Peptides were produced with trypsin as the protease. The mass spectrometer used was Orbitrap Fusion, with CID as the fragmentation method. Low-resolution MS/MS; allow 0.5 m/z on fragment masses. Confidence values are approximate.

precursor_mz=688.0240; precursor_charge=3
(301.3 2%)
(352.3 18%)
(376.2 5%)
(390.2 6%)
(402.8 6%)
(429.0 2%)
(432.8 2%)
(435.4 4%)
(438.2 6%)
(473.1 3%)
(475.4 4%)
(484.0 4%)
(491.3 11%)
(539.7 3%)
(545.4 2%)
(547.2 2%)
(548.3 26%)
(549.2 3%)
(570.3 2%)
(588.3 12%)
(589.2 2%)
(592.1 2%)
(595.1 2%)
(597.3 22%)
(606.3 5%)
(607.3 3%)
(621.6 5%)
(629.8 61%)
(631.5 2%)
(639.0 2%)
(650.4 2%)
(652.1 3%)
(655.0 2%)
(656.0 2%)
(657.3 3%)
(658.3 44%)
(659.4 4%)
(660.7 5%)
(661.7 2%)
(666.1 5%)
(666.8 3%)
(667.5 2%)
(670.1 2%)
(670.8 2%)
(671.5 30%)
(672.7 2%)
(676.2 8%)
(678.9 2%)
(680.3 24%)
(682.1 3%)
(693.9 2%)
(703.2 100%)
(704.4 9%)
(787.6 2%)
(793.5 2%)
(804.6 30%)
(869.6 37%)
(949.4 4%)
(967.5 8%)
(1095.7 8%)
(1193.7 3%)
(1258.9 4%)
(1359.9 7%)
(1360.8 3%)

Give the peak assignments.
301.3: b1+, 352.3: y4++, 376.2: y1+, 402.8: y5++, 491.3: y2+, 545.4: b3+, 548.3: b8++, 588.3: y3-H2O+ or y8-H2O++, 597.3: y8++, 606.3: y3+, 607.3: y3+ 13C, 629.8: b9++, 658.3: b4+, 659.4: b4+ 13C, 671.5: b10-H2O++, 680.3: b10++, 703.2: y10++ or y4+, 804.6: y5+, 869.6: b6+, 967.5: y6+, 1095.7: b8+, 1193.7: y8+, 1359.9: b10+, 1360.8: b10+ 13C

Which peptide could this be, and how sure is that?
(tmt)-APM(ox)IPNPEYTPDDK(tmt)
ID confidence: 0.99
Competing matches: -

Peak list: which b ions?
b1, b3, b4, b6, b8, b9 and b10.

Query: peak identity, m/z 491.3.
The peak at m/z 491.3 belongs to y2+, i.e. the last 2 residues (DK), charge 1+.

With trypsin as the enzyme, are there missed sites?
The peptide contains none.

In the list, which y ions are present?
y1, y2, y3, y4, y5, y6 and y8.